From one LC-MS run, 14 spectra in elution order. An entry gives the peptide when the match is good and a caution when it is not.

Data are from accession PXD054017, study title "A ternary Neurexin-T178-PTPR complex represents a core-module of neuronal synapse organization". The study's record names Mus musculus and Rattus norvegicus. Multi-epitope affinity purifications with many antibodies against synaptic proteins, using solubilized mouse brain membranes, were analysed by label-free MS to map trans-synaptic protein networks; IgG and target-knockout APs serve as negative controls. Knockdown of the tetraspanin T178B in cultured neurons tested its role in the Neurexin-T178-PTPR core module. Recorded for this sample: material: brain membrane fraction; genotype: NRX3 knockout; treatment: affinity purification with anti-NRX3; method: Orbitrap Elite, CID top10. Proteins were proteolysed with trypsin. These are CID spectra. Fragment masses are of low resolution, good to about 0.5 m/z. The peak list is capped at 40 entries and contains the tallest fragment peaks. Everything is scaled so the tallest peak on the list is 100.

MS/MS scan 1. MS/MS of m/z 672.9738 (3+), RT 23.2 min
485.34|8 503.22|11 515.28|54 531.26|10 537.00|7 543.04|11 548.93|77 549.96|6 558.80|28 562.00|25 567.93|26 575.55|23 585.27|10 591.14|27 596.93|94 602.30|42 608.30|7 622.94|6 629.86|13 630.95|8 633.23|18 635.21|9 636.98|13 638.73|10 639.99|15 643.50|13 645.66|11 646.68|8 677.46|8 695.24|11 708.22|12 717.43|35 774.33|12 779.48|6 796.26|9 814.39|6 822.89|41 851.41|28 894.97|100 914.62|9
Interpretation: EVSGPNETSSPGS(+27.99)EKPSGSR (prob. 0.20) or EVSGPNETSSPGSEKPSGS(+27.99)R (prob. 0.10) or EVSGPNETSSPGSEKPS(+27.99)GSR (prob. 0.10)
Too few site-determining ions to place the modification firmly.
Fragment ions (top candidate):
485.34|8[y5-H2O] 503.22|11[y5] 515.28|54[y10²⁺] 531.26|10[unassigned] 537.00|7[unassigned] 543.04|11[unassigned] 548.93|77[y16³⁺] 549.96|6[unassigned] 558.80|28[y11²⁺] 562.00|25[unassigned] 567.93|26[unassigned] 575.55|23[unassigned] 585.27|10[unassigned] 591.14|27[unassigned] 596.93|94[y18³⁺] 602.30|42[y12²⁺] 608.30|7[unassigned] 622.94|6[unassigned] 629.86|13[unassigned] 630.95|8[unassigned] 633.23|18[unassigned] 635.21|9[unassigned] 636.98|13[unassigned] 638.73|10[unassigned] 639.99|15[unassigned] 643.50|13[unassigned] 645.66|11[unassigned] 646.68|8[unassigned] 677.46|8[unassigned] 695.24|11[b7-H2O] 708.22|12[unassigned] 717.43|35[y14²⁺] 774.33|12[y15²⁺] 779.48|6[unassigned] 796.26|9[b8-H2O] 814.39|6[b8] 822.89|41[y16²⁺] 851.41|28[y17²⁺] 894.97|100[y18²⁺] 914.62|9[unassigned]

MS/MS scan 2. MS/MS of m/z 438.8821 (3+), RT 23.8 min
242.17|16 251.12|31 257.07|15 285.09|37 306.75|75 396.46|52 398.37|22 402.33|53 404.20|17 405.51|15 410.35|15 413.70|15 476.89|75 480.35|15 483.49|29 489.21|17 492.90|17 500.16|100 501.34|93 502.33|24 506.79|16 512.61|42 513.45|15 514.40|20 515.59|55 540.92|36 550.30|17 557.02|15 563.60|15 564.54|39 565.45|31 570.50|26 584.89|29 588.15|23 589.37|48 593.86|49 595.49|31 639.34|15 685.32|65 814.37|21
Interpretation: HFIS(+27.99)GDEPKEK (prob. 0.90)
Fragment ions:
242.17|16[unassigned] 251.12|31[unassigned] 257.07|15[a2 or b4²⁺] 285.09|37[b2] 306.75|75[y8³⁺ or y5-H2O²⁺] 396.46|52[unassigned] 398.37|22[b3] 402.33|53[unassigned] 404.20|17[y3] 405.51|15[unassigned] 410.35|15[unassigned] 413.70|15[unassigned] 476.89|75[unassigned] 480.35|15[unassigned] 483.49|29[unassigned] 489.21|17[unassigned] 492.90|17[unassigned] 500.16|100[unassigned] 501.34|93[y4] 502.33|24[y4 isotope] 506.79|16[y9-H2O²⁺] 512.61|42[unassigned] 513.45|15[unassigned] 514.40|20[unassigned] 515.59|55[y9²⁺] 540.92|36[unassigned] 550.30|17[unassigned] 557.02|15[unassigned] 563.60|15[unassigned] 564.54|39[unassigned] 565.45|31[unassigned] 570.50|26[unassigned] 584.89|29[b10²⁺] 588.15|23[unassigned] 589.37|48[y10²⁺] 593.86|49[unassigned] 595.49|31[unassigned] 639.34|15[unassigned] 685.32|65[b6] 814.37|21[b7]

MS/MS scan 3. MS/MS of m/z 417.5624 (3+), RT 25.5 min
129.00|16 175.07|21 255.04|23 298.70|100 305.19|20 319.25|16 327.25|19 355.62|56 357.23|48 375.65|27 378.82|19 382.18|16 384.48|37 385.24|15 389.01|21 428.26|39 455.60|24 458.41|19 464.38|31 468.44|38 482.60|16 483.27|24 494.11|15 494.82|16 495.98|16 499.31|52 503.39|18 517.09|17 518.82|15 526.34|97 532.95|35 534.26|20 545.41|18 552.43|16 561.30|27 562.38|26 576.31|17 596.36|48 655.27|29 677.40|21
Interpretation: AKGPES(+27.99)GPAAPLK (prob. 0.75) or (+27.99)-AKGPESGPAAPLK (prob. 0.10)
Too few site-determining ions to place the modification firmly.
Fragment ions (top candidate):
129.00|16[b3²⁺ or y1-H2O] 175.07|21[unassigned] 255.04|23[unassigned] 298.70|100[y6²⁺] 305.19|20[unassigned] 319.25|16[unassigned] 327.25|19[y7²⁺] 355.62|56[unassigned] 357.23|48[y3] 375.65|27[unassigned] 378.82|19[unassigned] 382.18|16[unassigned] 384.48|37[y8²⁺] 385.24|15[unassigned] 389.01|21[unassigned] 428.26|39[y4] 455.60|24[unassigned] 458.41|19[unassigned] 464.38|31[unassigned] 468.44|38[unassigned] 482.60|16[unassigned] 483.27|24[b5] 494.11|15[unassigned] 494.82|16[unassigned] 495.98|16[unassigned] 499.31|52[y5] 503.39|18[unassigned] 517.09|17[unassigned] 518.82|15[unassigned] 526.34|97[y11²⁺] 532.95|35[unassigned] 534.26|20[unassigned] 545.41|18[unassigned] 552.43|16[unassigned] 561.30|27[unassigned] 562.38|26[unassigned] 576.31|17[unassigned] 596.36|48[y6] 655.27|29[b7] 677.40|21[unassigned]

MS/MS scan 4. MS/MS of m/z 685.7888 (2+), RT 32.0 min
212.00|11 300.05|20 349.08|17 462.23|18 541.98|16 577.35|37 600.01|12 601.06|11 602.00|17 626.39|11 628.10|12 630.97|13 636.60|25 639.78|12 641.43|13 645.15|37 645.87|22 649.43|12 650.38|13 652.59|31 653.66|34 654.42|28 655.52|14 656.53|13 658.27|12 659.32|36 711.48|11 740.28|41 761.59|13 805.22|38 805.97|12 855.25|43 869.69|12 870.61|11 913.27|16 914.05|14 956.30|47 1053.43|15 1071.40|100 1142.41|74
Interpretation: NNAS(+27.99)TDYDLSDK (prob. 0.90)
Fragment ions:
212.00|11[b2-NH3] 300.05|20[b3] 349.08|17[y3] 462.23|18[y4] 541.98|16[unassigned] 577.35|37[y5] 600.01|12[unassigned] 601.06|11[unassigned] 602.00|17[unassigned] 626.39|11[unassigned] 628.10|12[unassigned] 630.97|13[unassigned] 636.60|25[unassigned] 639.78|12[unassigned] 641.43|13[unassigned] 645.15|37[unassigned] 645.87|22[unassigned] 649.43|12[unassigned] 650.38|13[unassigned] 652.59|31[unassigned] 653.66|34[unassigned] 654.42|28[unassigned] 655.52|14[unassigned] 656.53|13[unassigned] 658.27|12[unassigned] 659.32|36[unassigned] 711.48|11[unassigned] 740.28|41[y6] 761.59|13[unassigned] 805.22|38[unassigned] 805.97|12[unassigned] 855.25|43[y7] 869.69|12[unassigned] 870.61|11[unassigned] 913.27|16[unassigned] 914.05|14[unassigned] 956.30|47[y8] 1053.43|15[y9-H2O] 1071.40|100[y9] 1142.41|74[y10]

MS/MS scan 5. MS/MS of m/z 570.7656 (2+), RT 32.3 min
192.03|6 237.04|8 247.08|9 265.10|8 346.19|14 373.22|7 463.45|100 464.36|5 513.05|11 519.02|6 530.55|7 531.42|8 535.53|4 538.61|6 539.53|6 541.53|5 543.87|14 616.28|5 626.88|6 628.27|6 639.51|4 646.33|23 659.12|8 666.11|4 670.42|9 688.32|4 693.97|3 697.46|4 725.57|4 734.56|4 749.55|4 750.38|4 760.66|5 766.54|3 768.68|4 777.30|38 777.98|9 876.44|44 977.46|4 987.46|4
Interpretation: YTVMS(+27.99)GTPEK (prob. 0.80) or YTVMSGT(+27.99)PEK (prob. 0.10)
Too few site-determining ions to place the modification firmly.
Fragment ions (top candidate):
192.03|6[unassigned] 237.04|8[a2] 247.08|9[b2-H2O] 265.10|8[b2] 346.19|14[b3-H2O] 373.22|7[y3] 463.45|100[unassigned] 464.36|5[unassigned] 513.05|11[unassigned] 519.02|6[unassigned] 530.55|7[unassigned] 531.42|8[y5] 535.53|4[unassigned] 538.61|6[unassigned] 539.53|6[unassigned] 541.53|5[unassigned] 543.87|14[unassigned] 616.28|5[unassigned] 626.88|6[unassigned] 628.27|6[y6-H2O] 639.51|4[unassigned] 646.33|23[y6] 659.12|8[unassigned] 666.11|4[unassigned] 670.42|9[unassigned] 688.32|4[unassigned] 693.97|3[unassigned] 697.46|4[unassigned] 725.57|4[unassigned] 734.56|4[unassigned] 749.55|4[unassigned] 750.38|4[b7-H2O] 760.66|5[unassigned] 766.54|3[unassigned] 768.68|4[unassigned] 777.30|38[y7] 777.98|9[unassigned] 876.44|44[y8] 977.46|4[y9] 987.46|4[unassigned]

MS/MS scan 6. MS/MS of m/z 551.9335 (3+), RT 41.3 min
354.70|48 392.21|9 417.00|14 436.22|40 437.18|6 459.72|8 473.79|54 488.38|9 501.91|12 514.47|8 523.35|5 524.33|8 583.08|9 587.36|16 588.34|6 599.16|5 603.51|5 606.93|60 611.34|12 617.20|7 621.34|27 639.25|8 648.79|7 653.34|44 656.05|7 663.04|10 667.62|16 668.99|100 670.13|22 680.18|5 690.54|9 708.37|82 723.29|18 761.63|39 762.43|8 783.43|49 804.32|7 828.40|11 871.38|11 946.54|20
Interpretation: ERPTS(+27.99)AIYPSDSFR (prob. 0.35) or (+27.99)-ERPTSAIYPSDSFR (prob. 0.25) or ERPT(+27.99)SAIYPSDSFR (prob. 0.25)
Too few site-determining ions to place the modification firmly.
Fragment ions (top candidate):
354.70|48[y6²⁺] 392.21|9[b7²⁺ or y3-NH3] 417.00|14[unassigned] 436.22|40[y7²⁺] 437.18|6[unassigned] 459.72|8[unassigned] 473.79|54[b8²⁺] 488.38|9[unassigned] 501.91|12[unassigned] 514.47|8[unassigned] 523.35|5[unassigned] 524.33|8[y4] 583.08|9[unassigned] 587.36|16[unassigned] 588.34|6[unassigned] 599.16|5[b5] 603.51|5[unassigned] 606.93|60[unassigned] 611.34|12[y5] 617.20|7[unassigned] 621.34|27[unassigned] 639.25|8[unassigned] 648.79|7[unassigned] 653.34|44[b6-NH3] 656.05|7[unassigned] 663.04|10[unassigned] 667.62|16[unassigned] 668.99|100[unassigned] 670.13|22[unassigned] 680.18|5[unassigned] 690.54|9[unassigned] 708.37|82[y6] 723.29|18[unassigned] 761.63|39[unassigned] 762.43|8[unassigned] 783.43|49[b7] 804.32|7[unassigned] 828.40|11[unassigned] 871.38|11[y7] 946.54|20[b8]

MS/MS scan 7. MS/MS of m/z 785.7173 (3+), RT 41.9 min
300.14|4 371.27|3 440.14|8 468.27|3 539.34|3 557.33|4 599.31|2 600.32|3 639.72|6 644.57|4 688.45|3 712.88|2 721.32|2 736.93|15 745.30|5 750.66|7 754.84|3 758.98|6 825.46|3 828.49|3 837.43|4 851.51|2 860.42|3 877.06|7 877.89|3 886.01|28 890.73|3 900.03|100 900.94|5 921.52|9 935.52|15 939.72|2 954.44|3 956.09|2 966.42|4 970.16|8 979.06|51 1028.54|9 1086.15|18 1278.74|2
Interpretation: LADVSAPS(+27.99)GGPPPPHSPYSGPPSR (prob. 0.80)
Fragment ions:
300.14|4[b3] 371.27|3[a4] 440.14|8[unassigned] 468.27|3[b5-H2O] 539.34|3[unassigned] 557.33|4[b6] 599.31|2[unassigned] 600.32|3[y6] 639.72|6[y12²⁺] 644.57|4[unassigned] 688.45|3[y13²⁺] 712.88|2[unassigned] 721.32|2[unassigned] 736.93|15[y14²⁺] 745.30|5[y7-H2O] 750.66|7[unassigned] 754.84|3[unassigned] 758.98|6[unassigned] 825.46|3[unassigned] 828.49|3[unassigned] 837.43|4[unassigned] 851.51|2[y17²⁺] 860.42|3[y8] 877.06|7[unassigned] 877.89|3[unassigned] 886.01|28[unassigned] 890.73|3[unassigned] 900.03|100[y18²⁺] 900.94|5[unassigned] 921.52|9[unassigned] 935.52|15[y19²⁺] 939.72|2[unassigned] 954.44|3[unassigned] 956.09|2[unassigned] 966.42|4[unassigned] 970.16|8[y20-H2O²⁺] 979.06|51[y20²⁺] 1028.54|9[y21²⁺] 1086.15|18[y22²⁺] 1278.74|2[y12]

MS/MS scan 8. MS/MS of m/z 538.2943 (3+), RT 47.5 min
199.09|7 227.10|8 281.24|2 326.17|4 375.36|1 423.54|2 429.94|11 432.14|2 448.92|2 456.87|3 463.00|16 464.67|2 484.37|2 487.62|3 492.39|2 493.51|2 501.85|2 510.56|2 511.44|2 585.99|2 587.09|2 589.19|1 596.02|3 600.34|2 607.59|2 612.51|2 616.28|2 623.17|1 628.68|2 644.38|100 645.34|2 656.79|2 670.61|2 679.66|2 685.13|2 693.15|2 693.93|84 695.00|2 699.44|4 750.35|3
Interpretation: LIVPSEFKPTS(+27.99)PNR (prob. 0.55) or LIVPSEFKPT(+27.99)SPNR (prob. 0.20)
Too few site-determining ions to place the modification firmly.
Fragment ions (top candidate):
199.09|7[a2] 227.10|8[b2] 281.24|2[unassigned] 326.17|4[b3] 375.36|1[unassigned] 423.54|2[unassigned] 429.94|11[y11³⁺] 432.14|2[unassigned] 448.92|2[unassigned] 456.87|3[unassigned] 463.00|16[y12³⁺] 464.67|2[unassigned] 484.37|2[unassigned] 487.62|3[y8²⁺] 492.39|2[unassigned] 493.51|2[unassigned] 501.85|2[unassigned] 510.56|2[unassigned] 511.44|2[unassigned] 585.99|2[unassigned] 587.09|2[unassigned] 589.19|1[unassigned] 596.02|3[y10²⁺] 600.34|2[unassigned] 607.59|2[unassigned] 612.51|2[unassigned] 616.28|2[unassigned] 623.17|1[unassigned] 628.68|2[unassigned] 644.38|100[y11²⁺] 645.34|2[unassigned] 656.79|2[unassigned] 670.61|2[unassigned] 679.66|2[unassigned] 685.13|2[unassigned] 693.15|2[unassigned] 693.93|84[y12²⁺] 695.00|2[unassigned] 699.44|4[y6] 750.35|3[y13²⁺]

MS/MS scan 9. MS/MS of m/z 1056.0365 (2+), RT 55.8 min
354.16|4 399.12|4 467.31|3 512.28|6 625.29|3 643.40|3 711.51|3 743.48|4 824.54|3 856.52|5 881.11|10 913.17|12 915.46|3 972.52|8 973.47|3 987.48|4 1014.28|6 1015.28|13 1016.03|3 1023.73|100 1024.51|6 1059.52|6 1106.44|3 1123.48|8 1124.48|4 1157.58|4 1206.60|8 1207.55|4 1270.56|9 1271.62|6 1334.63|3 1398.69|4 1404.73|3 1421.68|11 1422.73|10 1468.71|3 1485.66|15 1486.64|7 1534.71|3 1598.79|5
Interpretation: LGDLLISQFSGSNAEQM(+15.99)RK picked at isotope +1 (prob. 0.90)
Fragment ions:
354.16|4[unassigned] 399.12|4[b4] 467.31|3[unassigned] 512.28|6[b5] 625.29|3[b6] 643.40|3[unassigned] 711.51|3[unassigned] 743.48|4[y13²⁺] 824.54|3[unassigned] 856.52|5[y15²⁺] 881.11|10[unassigned] 913.17|12[y16²⁺] 915.46|3[unassigned] 972.52|8[unassigned] 973.47|3[unassigned] 987.48|4[b9] 1014.28|6[unassigned] 1015.28|13[unassigned] 1016.03|3[unassigned] 1023.73|100[unassigned] 1024.51|6[unassigned] 1059.52|6[unassigned] 1106.44|3[y10-NH3] 1123.48|8[y10] 1124.48|4[y10 isotope] 1157.58|4[unassigned] 1206.60|8[unassigned] 1207.55|4[unassigned] 1270.56|9[y11] 1271.62|6[y11 isotope] 1334.63|3[unassigned] 1398.69|4[y12] 1404.73|3[unassigned] 1421.68|11[unassigned] 1422.73|10[unassigned] 1468.71|3[y13-NH3] 1485.66|15[y13] 1486.64|7[y13 isotope] 1534.71|3[unassigned] 1598.79|5[y14]

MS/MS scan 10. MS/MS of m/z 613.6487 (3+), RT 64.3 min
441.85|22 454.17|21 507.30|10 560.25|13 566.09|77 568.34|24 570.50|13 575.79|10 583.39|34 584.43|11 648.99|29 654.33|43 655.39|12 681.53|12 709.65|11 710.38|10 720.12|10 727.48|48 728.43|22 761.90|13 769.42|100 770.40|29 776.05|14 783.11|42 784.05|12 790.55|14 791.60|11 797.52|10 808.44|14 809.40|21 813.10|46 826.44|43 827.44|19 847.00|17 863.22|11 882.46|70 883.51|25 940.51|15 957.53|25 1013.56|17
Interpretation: (+27.99)-DLKLDNVMLDAEGHIK (prob. 0.80)
Fragment ions:
441.85|22[y8²⁺] 454.17|21[y4] 507.30|10[y9²⁺] 560.25|13[unassigned] 566.09|77[y15³⁺] 568.34|24[unassigned] 570.50|13[unassigned] 575.79|10[unassigned] 583.39|34[y5] 584.43|11[y5 isotope] 648.99|29[unassigned] 654.33|43[y6] 655.39|12[y6 isotope] 681.53|12[unassigned] 709.65|11[unassigned] 710.38|10[b6-NH3] 720.12|10[unassigned] 727.48|48[b6] 728.43|22[b6 isotope] 761.90|13[unassigned] 769.42|100[y7] 770.40|29[y7 isotope] 776.05|14[unassigned] 783.11|42[y14-H2O²⁺] 784.05|12[unassigned] 790.55|14[b14²⁺] 791.60|11[unassigned] 797.52|10[unassigned] 808.44|14[b7-H2O] 809.40|21[b7-NH3] 813.10|46[unassigned] 826.44|43[b7] 827.44|19[b7 isotope] 847.00|17[b15²⁺] 863.22|11[unassigned] 882.46|70[y8] 883.51|25[y8 isotope] 940.51|15[unassigned] 957.53|25[b8] 1013.56|17[y9]

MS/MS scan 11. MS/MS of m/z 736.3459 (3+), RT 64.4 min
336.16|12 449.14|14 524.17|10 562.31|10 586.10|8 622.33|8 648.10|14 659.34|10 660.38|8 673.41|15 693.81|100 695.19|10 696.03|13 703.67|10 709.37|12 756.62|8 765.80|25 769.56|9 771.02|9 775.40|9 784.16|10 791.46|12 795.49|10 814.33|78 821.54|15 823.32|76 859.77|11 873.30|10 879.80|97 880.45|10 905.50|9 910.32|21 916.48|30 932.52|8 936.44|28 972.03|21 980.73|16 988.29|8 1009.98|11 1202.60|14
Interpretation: GMFLIS(+27.99)SGPPEMYEVHAASR (prob. 0.40)
Fragment ions:
336.16|12[b3] 449.14|14[b4] 524.17|10[y5-NH3] 562.31|10[b5] 586.10|8[unassigned] 622.33|8[y6-H2O] 648.10|14[unassigned] 659.34|10[b6-H2O] 660.38|8[unassigned] 673.41|15[unassigned] 693.81|100[y12²⁺] 695.19|10[unassigned] 696.03|13[unassigned] 703.67|10[unassigned] 709.37|12[unassigned] 756.62|8[unassigned] 765.80|25[y14²⁺] 769.56|9[y7] 771.02|9[unassigned] 775.40|9[b14-H2O²⁺] 784.16|10[unassigned] 791.46|12[unassigned] 795.49|10[unassigned] 814.33|78[y15-H2O²⁺] 821.54|15[b8] 823.32|76[y15²⁺] 859.77|11[unassigned] 873.30|10[unassigned] 879.80|97[y16²⁺] 880.45|10[unassigned] 905.50|9[unassigned] 910.32|21[unassigned] 916.48|30[unassigned] 932.52|8[y8] 936.44|28[y17²⁺] 972.03|21[unassigned] 980.73|16[unassigned] 988.29|8[unassigned] 1009.98|11[y18²⁺] 1202.60|14[unassigned]

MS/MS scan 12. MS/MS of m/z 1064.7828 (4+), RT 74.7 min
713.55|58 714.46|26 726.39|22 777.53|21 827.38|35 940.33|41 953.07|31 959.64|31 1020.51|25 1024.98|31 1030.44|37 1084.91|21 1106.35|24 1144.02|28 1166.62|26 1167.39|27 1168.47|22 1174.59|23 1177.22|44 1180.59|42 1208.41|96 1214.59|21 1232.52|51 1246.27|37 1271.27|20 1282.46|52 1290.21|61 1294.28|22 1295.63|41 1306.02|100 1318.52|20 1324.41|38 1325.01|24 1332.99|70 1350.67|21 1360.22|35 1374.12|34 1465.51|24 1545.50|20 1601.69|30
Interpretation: unknown

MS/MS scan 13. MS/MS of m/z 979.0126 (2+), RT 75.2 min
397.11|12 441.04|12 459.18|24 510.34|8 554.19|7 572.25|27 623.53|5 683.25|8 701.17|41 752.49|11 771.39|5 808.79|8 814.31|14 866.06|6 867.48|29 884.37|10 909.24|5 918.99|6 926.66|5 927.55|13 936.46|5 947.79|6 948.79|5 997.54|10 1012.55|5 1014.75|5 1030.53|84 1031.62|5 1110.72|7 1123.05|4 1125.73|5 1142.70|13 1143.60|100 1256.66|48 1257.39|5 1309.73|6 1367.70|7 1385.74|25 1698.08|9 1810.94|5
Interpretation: (+27.99)-TVDDLEIIYDELLHIK (prob. 0.65) or T(+27.99)VDDLEIIYDELLHIK (prob. 0.20)
Too few site-determining ions to place the modification firmly.
Fragment ions (top candidate):
397.11|12[y3] 441.04|12[b4-H2O] 459.18|24[b4] 510.34|8[y4] 554.19|7[b5-H2O] 572.25|27[b5] 623.53|5[y5] 683.25|8[b6-H2O] 701.17|41[b6] 752.49|11[y6] 771.39|5[unassigned] 808.79|8[unassigned] 814.31|14[b7] 866.06|6[unassigned] 867.48|29[y7] 884.37|10[unassigned] 909.24|5[unassigned] 918.99|6[unassigned] 926.66|5[unassigned] 927.55|13[b8] 936.46|5[unassigned] 947.79|6[unassigned] 948.79|5[unassigned] 997.54|10[unassigned] 1012.55|5[y8-H2O] 1014.75|5[unassigned] 1030.53|84[y8] 1031.62|5[y8 isotope] 1110.72|7[unassigned] 1123.05|4[unassigned] 1125.73|5[y9-H2O] 1142.70|13[unassigned] 1143.60|100[y9] 1256.66|48[y10] 1257.39|5[unassigned] 1309.73|6[unassigned] 1367.70|7[y11-H2O] 1385.74|25[y11] 1698.08|9[unassigned] 1810.94|5[unassigned]

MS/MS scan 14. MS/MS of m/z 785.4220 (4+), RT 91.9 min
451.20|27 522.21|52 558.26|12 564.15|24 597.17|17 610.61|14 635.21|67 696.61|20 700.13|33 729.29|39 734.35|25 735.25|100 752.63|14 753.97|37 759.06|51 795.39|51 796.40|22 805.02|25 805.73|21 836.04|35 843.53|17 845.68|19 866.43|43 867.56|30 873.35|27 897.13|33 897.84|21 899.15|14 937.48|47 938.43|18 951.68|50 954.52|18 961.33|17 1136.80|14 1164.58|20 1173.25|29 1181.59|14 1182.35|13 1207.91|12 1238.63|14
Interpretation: SNKPIHTIILNPHVHLVGDDAAC(+57.02)IAYIR picked at isotope +1 (prob. 0.85)
Fragment ions:
451.20|27[y3] 522.21|52[y4] 558.26|12[y15³⁺] 564.15|24[unassigned] 597.17|17[unassigned] 610.61|14[unassigned] 635.21|67[y5] 696.61|20[unassigned] 700.13|33[unassigned] 729.29|39[unassigned] 734.35|25[unassigned] 735.25|100[unassigned] 752.63|14[unassigned] 753.97|37[unassigned] 759.06|51[unassigned] 795.39|51[y6] 796.40|22[y6 isotope] 805.02|25[unassigned] 805.73|21[unassigned] 836.04|35[unassigned] 843.53|17[unassigned] 845.68|19[unassigned] 866.43|43[y7] 867.56|30[y7 isotope] 873.35|27[unassigned] 897.13|33[unassigned] 897.84|21[unassigned] 899.15|14[b16-H2O²⁺] 937.48|47[y8] 938.43|18[y8 isotope] 951.68|50[unassigned] 954.52|18[unassigned] 961.33|17[unassigned] 1136.80|14[b21²⁺] 1164.58|20[unassigned] 1173.25|29[unassigned] 1181.59|14[unassigned] 1182.35|13[unassigned] 1207.91|12[unassigned] 1238.63|14[unassigned]